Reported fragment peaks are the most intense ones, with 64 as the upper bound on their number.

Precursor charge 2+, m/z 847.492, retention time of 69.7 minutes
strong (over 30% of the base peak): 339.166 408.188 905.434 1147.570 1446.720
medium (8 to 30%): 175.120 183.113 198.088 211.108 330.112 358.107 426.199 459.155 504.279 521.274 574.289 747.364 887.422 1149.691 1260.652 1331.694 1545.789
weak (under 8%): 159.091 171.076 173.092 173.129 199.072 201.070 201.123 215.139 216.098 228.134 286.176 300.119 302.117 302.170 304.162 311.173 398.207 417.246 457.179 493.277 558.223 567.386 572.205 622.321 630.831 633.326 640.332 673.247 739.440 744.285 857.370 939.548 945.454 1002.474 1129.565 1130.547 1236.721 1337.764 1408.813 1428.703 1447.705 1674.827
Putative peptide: TALATSPITVGDLGIVR(+10.01)
Est. probability: 90%
Other possibilities: -
Elemental formula: C68[13C]6H130N16[15N]4O24; Backbone bonds with an ion: 8 of 16; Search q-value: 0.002; Protein: Probable splicing factor YJU2B (YJU2B, P13994); Protein positions: 281-297
Ions assigned: b2 at 173.092, b3 at 286.176, y5 at 567.386, y7 at 739.440, y9 at 939.548, y11 at 1149.691, y12 at 1236.721, y13 at 1337.764, y14 at 1408.813

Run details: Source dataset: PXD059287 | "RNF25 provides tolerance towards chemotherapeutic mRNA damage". Species sampled: Homo sapiens. Conditions of this sample: strain: HAP1; material: cells; dose: 5 µM; time: 4 hours; extract: diGly (ubiquitin remnant) peptide enrichment. Proteolysis: trypsin. Instrument: Q Exactive Plus; fragmentation: HCD.